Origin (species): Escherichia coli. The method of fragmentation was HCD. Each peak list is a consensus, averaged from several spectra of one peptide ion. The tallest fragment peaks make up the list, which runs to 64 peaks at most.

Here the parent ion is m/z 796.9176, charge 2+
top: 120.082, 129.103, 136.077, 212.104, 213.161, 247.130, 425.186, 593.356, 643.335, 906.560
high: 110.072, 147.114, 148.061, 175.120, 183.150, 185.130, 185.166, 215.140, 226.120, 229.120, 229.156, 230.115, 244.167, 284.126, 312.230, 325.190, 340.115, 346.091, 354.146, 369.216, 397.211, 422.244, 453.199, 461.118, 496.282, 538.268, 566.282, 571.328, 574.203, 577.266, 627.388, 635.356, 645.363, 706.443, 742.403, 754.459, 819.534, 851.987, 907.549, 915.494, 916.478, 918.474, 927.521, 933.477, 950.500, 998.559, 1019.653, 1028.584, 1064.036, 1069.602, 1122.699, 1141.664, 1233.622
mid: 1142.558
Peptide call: IDDDDISLLPLHAR
Confidence: high
Molecular formula: C69H113N19O24
Theoretical neutral mass: 1591.8206 Da
Explained intensity: 23%
Protein match: Lipopolysaccharide export system ATP-binding protein LptB (lptB, P0A9V1)
Protein positions: 62-75
Peak labels:
mz,ion
110.072,Imm-H
175.120,y1
229.120,b2
346.091,int(DDD)
461.118,int(DDDD)
574.203,b5
593.356,y5
706.443,y6
819.534,y7
906.560,y8
907.549,y8 iso1
1019.653,y9